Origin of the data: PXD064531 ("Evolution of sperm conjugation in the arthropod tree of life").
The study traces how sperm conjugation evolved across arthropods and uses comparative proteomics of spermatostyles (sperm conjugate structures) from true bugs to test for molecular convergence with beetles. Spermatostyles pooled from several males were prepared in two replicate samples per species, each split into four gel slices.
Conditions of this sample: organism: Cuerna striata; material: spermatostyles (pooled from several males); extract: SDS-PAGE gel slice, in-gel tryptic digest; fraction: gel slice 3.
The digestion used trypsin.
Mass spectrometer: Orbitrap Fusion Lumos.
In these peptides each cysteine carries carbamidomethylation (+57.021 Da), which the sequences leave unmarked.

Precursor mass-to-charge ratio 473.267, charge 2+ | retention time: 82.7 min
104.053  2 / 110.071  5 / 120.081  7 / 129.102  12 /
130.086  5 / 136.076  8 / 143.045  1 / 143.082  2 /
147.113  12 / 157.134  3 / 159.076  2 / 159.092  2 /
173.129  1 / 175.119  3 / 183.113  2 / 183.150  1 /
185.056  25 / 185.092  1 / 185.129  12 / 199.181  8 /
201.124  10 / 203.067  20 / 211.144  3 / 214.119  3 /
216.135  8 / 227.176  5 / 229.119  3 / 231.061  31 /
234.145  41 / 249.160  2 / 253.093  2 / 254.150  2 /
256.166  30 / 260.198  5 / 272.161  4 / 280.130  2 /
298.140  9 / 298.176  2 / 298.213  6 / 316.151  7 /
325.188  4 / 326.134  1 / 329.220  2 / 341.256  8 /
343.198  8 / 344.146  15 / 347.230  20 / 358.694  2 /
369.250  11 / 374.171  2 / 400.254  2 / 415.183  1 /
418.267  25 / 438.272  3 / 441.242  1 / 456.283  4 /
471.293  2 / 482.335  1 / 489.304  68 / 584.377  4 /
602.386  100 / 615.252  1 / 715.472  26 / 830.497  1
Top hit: DDILAALSK (0.99)
Modifications: none | Theoretical neutral mass: 944.5179 Da | Share of listed intensity explained: 81% | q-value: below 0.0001 | Measured neutral mass: 944.519 Da
Fragment ions: 147.113 is y1; 234.145 is y2; 347.230 is y3; 418.267 is y4; 489.304 is y5; 602.386 is y6; 715.472 is y7; 830.497 is y8; 231.061 is b2; 344.146 is b3; 129.102 is y1-H2O; 130.086 is y1-NH3; 216.135 is y2-H2O; 329.220 is y3-H2O; 400.254 is y4-H2O; 201.124 is y4-NH3^2+; 471.293 is y5-H2O; 584.377 is y6-H2O; 326.134 is b3-H2O; 203.067 is a2; 316.151 is a3; 143.082 is internal AA; 157.134 is internal LA-CO; 185.129 is internal LA; 199.181 is internal IL-CO; 227.176 is internal IL; 229.119 is internal DI; 254.150 is internal ALS-H2O; 256.166 is internal LAA; 272.161 is internal ALS; 298.213 is internal ILA; 343.198 is internal AALS; 369.250 is internal ILAA